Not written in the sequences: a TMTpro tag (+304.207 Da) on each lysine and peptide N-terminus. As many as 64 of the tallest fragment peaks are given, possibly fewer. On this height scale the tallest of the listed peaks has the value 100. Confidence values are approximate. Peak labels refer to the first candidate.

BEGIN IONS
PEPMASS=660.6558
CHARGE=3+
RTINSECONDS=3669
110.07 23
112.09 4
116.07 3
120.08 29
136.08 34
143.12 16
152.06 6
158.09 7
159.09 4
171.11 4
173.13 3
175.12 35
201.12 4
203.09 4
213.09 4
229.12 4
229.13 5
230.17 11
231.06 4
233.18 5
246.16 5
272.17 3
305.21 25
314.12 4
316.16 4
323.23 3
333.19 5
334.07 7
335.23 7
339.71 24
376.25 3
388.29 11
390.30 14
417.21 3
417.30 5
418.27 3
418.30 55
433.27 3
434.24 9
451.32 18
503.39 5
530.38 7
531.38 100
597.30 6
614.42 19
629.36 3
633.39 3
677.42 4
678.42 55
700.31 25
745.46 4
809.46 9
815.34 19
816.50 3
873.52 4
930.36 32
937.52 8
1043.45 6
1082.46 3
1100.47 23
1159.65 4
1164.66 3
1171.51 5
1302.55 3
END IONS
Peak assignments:
- 175.12: y1 +R
- 246.16: y2 +A
- 333.19: y3 +S
- 434.24: y4 +T
- 597.30: y5 +Y
- 700.31: y6 +C
- 815.34: y7 +D
- 930.36: y8 +D
- 1043.45: y9 +I
- 1100.47: y10 +G
- 1171.51: y11 +A
- 1302.55: y12 +M
- 418.30: b1 +L
- 531.38: b2 +L
- 678.42: b3 +M[Oxidation]
- 809.46: b4 +M
- 937.52: b6 +AG
- 158.09: y1-NH3
- 229.13: y2-NH3
- 316.16: y3-NH3
- 417.21: y4-NH3
- 1082.46: y10-H2O
- 614.42: b3-CH4SO
- 745.46: b4-CH4SO
- 816.50: b5-CH4SO
- 873.52: b6-CH4SO
- 390.30: a1
- 503.39: a2
- 143.12: int(GI-CO)
- 171.11: int(GI)
- 201.12: int(ID-CO)
- 203.09: int(MA)
- 229.12: int(ID)
- 231.06: int(DD)
- 334.07: int(DDC)
- 112.09: immonium R-NH3
- 136.08: immonium Y
- 305.21: cleaved tag
Leading candidate: LLM[Oxidation]MAGIDDCYTSAR (prob. 99%)
PTMs: oxidation on M3
Calculated monoisotopic mass: 1978.9487 Da
Matched intensity: 75%
Cleavages seen: 14 of 14
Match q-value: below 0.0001
Protein: Small ribosomal subunit protein uS5 (RPS2, P15880)
Residues: 213-227
Organism: Homo sapiens
Observed mass: 1978.946 Da

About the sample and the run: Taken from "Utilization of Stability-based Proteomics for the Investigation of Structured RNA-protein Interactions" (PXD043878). The sample comes from Homo sapiens. The sample: strain: LNCaP; material: nuclear lysate. Proteins were subjected to digestion with trypsin. MS instrument: Orbitrap Exploris 480 | fragmentation: HCD.